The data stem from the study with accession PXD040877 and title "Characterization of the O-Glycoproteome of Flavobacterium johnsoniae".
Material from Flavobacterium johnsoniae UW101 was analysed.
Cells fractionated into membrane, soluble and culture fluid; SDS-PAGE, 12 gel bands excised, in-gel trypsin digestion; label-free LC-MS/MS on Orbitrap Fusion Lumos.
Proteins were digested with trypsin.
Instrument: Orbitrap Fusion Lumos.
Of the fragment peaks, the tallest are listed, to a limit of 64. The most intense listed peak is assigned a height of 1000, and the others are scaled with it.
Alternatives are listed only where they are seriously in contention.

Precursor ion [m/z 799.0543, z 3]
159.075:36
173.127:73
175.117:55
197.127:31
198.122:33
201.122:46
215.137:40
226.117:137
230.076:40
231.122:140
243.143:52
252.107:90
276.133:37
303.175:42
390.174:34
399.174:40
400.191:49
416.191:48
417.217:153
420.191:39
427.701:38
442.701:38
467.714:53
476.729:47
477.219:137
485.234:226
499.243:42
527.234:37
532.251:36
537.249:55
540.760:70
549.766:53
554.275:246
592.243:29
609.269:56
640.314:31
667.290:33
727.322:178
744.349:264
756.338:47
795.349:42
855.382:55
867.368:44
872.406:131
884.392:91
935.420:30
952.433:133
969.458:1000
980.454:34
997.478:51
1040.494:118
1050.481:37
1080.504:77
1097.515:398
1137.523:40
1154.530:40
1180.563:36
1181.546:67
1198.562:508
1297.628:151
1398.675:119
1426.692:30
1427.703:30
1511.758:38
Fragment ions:
175.12	y1 +R
303.18	y2 +Q
417.22	y3 +N
554.28	y4 +H
744.35	y5 +W[Trp->Kynurenin]
872.41	y6 +Q
969.46	y7 +P
485.23	y7^2
1040.49	y8 +A
1097.52	y9 +G
1198.56	y10 +T
1297.63	y11 +V
1398.68	y12 +T
1511.76	y13 +L
230.08	b2 +ND
609.27	b5 +KHN
756.34	b6 +F
884.39	b7 +Q
442.70	b7^2
997.48	b8 +L
499.24	b8^2
549.77	b9^2 +T
1426.69	b13
400.19	y3-NH3
537.25	y4-NH3
727.32	y5-NH3
855.38	y6-NH3
952.43	y7-NH3
1181.55	y10-NH3
640.31	y11-H2O^2
477.22	b4-H2O
592.24	b5-NH3
867.37	b7-NH3
980.45	b8-NH3
1080.50	b9-H2O
540.76	b9-H2O^2
1180.56	b10-NH3
159.08	internal TG
173.13	internal TV-CO
197.13	internal LT-H2O
198.12	internal PQ-CO
201.12	internal TV
215.14	internal LT
226.12	internal PQ
252.11	internal HN
276.13	internal FQ
390.17	internal NFQ
399.17	internal HNF
416.19	internal PQW[Trp->Kynurenin]
527.23	internal HNFQ
667.29	internal PQW[Trp->Kynurenin]HN
795.35	internal PQW[Trp->Kynurenin]HNQ
1427.70	b13+i
First choice: NDKHNFQLTVTGAPQW[Trp->Kynurenin]HNQR
Match probability: 90%
Chemical formula: C103H155N35O32
Precursor mass error: -7.0 ppm
Share of listed intensity explained: 91%
Cleavages seen: 16 of 19
Taxon: Flavobacterium johnsoniae
Residues the ladder does not order: N1-D2, K3-N5